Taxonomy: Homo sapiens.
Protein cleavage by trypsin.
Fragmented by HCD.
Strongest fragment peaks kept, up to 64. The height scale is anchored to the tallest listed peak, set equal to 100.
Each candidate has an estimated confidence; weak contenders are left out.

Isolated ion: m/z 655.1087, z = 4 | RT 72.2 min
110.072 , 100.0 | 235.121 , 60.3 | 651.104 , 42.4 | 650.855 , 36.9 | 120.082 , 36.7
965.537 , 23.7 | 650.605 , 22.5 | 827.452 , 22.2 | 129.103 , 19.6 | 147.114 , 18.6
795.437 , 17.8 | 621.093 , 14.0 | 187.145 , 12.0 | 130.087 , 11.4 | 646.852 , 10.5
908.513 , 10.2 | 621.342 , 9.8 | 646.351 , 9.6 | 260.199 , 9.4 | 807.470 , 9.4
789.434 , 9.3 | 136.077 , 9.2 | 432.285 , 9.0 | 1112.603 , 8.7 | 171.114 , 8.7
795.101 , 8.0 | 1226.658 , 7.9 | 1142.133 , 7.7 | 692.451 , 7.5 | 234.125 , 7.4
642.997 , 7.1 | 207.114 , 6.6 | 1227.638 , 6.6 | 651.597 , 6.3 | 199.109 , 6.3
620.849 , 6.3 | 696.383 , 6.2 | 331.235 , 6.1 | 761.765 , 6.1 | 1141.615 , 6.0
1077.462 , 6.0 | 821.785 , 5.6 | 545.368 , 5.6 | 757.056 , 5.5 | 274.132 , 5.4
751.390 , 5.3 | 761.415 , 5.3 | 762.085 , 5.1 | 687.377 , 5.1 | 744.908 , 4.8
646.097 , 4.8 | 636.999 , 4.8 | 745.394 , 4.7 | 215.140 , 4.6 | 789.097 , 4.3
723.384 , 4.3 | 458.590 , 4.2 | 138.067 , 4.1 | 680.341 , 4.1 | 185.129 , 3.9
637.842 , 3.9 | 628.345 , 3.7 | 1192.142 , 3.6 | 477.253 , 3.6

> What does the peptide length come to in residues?
24 residues long.

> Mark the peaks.
147.114 y(1)+ +K, 260.199 y(2)+ +I, 331.235 y(3)+ +A, 432.285 y(4)+ +T, 545.368 y(5)+ +L, 807.470 y(7)+ +DF, 908.513 y(8)+ +T, 965.537 y(9)+ +G, 1112.603 y(10)+ +F, 1226.658 y(11)+ +N, 1141.615 y(21)++, 761.415 y(21)+++, 1192.142 y(22)++ +T, 795.101 y(22)+++, 827.452 y(23)+++ +P, 235.121 b(2)+ +HP, 477.253 b(9)++, 646.852 b(12)++ +PNK, 696.383 b(13)++ +V, 129.103 y(1)-H2O+, 130.087 y(1)-NH3+, 637.842 b(12)-H2O++, 687.377 b(13)-H2O++, 1227.638 b(23)-NH3++, 650.605 precursor-H2O++++, 650.855 precursor-NH3++++, 171.114 int. PT-CO, 185.129 int. AI, 187.145 int. LT-CO, 199.109 int. PT, 215.140 int. LT, 110.072 imm H, 120.082 imm F, 651.104 precursor-NH3++++ 13C, 795.437 y(22)+++ 13C

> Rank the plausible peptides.
1) HPTGGSFIRPNKVNFGTDFLTAIK [very strong]

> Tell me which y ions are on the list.
y1, y2, y3, y4, y5, y7, y8, y9, y10, y11, y21, y22 and y23.

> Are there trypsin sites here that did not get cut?
Yes, 1: after K12.